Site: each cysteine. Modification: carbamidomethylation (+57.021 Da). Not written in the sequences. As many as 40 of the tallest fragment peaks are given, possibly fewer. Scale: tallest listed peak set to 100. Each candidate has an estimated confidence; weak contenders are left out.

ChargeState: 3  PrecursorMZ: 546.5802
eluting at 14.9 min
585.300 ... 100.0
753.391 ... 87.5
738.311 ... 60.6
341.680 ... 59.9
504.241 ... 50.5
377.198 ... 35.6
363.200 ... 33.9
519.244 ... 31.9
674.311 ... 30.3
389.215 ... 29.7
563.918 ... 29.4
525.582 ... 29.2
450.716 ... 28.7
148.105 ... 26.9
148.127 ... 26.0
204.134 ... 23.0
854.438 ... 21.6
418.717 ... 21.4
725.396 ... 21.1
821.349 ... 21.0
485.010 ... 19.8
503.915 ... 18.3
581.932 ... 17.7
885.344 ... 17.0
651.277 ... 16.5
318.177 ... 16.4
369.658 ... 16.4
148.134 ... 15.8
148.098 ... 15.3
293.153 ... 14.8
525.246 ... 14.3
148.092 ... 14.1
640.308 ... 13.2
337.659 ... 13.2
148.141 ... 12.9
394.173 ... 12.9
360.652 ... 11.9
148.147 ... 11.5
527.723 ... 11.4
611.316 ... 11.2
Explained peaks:
204.13	y_2
318.18	y_3
389.22	y_4
504.24	y_5
651.28	y_6
738.31	y_7
369.66	y_7++
885.34	y_8
585.30	b_5
293.15	b_5++
341.68	b_6++
753.39	b_7
377.20	b_7++
450.72	b_8++
674.31	y_7-CH4SO
337.66	y_7-CH4SO++
360.65	y_7-H2O++
821.35	y_8-CH4SO
725.40	a_7
525.25	parent-CH4SO+++
Candidate: LGREEPAM[Oxidation]SM[Oxidation]DANGK
Confidence: 99%
Alternative assignments: none close
Mods: oxidation on M8 and oxidation on M10
Molecular formula: C64H108N20O26S2
Theoretical neutral mass: 1636.7185 Da
Explained intensity: 63%
Bond coverage: 9 of 14
Precursor neutral mass: 1636.719 Da

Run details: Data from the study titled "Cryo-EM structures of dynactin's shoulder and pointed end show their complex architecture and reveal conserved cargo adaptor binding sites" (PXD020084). The sample derives from Homo sapiens. The sample: run type: fraction series; material: purified dynactin complex from brain; treatment: BS3 crosslinking; dose: 1.5 mM BS3; time: 2 hours crosslinking at 4 °C; extract: strong cation exchange crosslink enrichment; fraction: SCX fractions 16-17. The digesting enzyme was trypsin. The measurements were made on Orbitrap Fusion Lumos.